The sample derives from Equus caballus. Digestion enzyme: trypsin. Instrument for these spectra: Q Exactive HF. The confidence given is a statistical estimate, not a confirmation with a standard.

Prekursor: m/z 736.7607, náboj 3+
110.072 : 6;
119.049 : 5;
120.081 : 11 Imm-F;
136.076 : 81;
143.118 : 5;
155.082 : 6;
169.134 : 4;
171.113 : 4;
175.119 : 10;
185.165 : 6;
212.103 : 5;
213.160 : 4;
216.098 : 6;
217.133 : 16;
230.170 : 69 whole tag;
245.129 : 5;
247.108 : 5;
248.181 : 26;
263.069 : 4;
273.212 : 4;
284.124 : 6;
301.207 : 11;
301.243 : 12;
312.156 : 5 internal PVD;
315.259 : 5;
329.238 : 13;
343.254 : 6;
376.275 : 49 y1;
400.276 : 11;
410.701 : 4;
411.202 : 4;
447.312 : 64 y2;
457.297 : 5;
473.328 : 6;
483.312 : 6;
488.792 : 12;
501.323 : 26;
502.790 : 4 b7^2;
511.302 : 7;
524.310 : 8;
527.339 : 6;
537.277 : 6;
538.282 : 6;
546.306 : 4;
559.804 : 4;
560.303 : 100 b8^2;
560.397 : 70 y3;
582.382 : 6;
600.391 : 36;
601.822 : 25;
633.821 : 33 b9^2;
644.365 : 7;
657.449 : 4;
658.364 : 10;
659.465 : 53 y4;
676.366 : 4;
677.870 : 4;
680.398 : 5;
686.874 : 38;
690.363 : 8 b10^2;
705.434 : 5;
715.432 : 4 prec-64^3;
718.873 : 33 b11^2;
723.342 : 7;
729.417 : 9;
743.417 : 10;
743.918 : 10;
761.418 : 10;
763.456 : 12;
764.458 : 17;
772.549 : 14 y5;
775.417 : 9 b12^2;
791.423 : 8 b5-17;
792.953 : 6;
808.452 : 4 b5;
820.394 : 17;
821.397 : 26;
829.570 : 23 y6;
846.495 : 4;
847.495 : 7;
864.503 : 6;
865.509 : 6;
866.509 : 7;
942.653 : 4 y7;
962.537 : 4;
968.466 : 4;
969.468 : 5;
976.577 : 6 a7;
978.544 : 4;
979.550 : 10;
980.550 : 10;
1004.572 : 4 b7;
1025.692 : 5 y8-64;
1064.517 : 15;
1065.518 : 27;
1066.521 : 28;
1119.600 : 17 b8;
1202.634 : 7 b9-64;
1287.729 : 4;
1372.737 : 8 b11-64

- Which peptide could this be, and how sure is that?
  #1 (+229.16)-TRFSSPVDM(+15.99)LGIVLAK(+229.16)	99%
Likely interfering peptide: (+229.16)-AVTVYTNYPFPGETFNR/3 at m/z 735.70, with y1 = 175.119, b2 = 400.276, b3 = 501.323, y4 = 537.277, b4 = 600.391, y6 = 723.342, b5 = 763.456, y7 = 820.394, b6 = 864.503, b7 = 978.544, y9 = 1064.517